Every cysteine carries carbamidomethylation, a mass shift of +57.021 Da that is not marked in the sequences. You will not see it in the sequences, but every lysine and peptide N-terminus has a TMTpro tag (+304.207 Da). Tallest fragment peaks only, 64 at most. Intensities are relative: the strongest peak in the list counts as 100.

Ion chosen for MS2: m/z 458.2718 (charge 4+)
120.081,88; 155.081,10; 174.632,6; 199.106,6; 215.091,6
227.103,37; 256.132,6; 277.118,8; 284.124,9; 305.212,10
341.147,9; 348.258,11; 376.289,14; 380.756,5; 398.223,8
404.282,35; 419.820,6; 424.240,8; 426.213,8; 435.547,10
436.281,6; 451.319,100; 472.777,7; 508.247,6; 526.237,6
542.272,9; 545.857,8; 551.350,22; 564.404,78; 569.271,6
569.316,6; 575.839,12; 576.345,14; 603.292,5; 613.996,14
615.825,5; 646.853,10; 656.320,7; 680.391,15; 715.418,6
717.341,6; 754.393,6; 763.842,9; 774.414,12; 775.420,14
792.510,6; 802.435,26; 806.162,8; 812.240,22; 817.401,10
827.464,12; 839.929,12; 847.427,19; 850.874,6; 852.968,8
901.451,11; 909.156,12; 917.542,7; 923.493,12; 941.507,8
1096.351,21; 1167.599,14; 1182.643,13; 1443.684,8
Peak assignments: 451.32 = y(1), 564.40 = y(2), 792.51 = y(4), 575.84 = y(8)++, 404.28 = b(1), 551.35 = b(2), 680.39 = b(3), 827.46 = b(4), 941.51 = b(6), 1167.60 = b(8), 436.28 = y(5)-H2O++, 923.49 = b(6)-H2O, 376.29 = a(1), 155.08 = internal GP, 199.11 = internal PE-CO, 227.10 = internal PE, 277.12 = internal FE, 284.12 = internal GPE, 341.15 = internal GGPE, 120.08 = immonium F, 305.21 = tag ion, 576.35 = y(8)++ iso1
Proposed sequence: VFEFGGPEVLK - 99%
Modifications: only the fixed ones
Chemical formula: C75[13C]14H138N14[15N]4O22
Error: -0.2 ppm
Share of listed intensity explained: 57%
Source protein: Quinone oxidoreductase (CRYZ, Q08257)
Location: 13-23
Organism: Homo sapiens
Residues whose order the peaks leave open: none

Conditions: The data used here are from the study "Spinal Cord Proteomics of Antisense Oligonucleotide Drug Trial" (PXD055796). Source organism: Homo sapiens. Sample conditions: run type: fraction series; material: spinal cord tissue; extract: high-pH reversed-phase peptide fraction; fraction: 06. The digesting enzyme was trypsin. Note that the data were acquired on Orbitrap Astral with HCD fragmentation.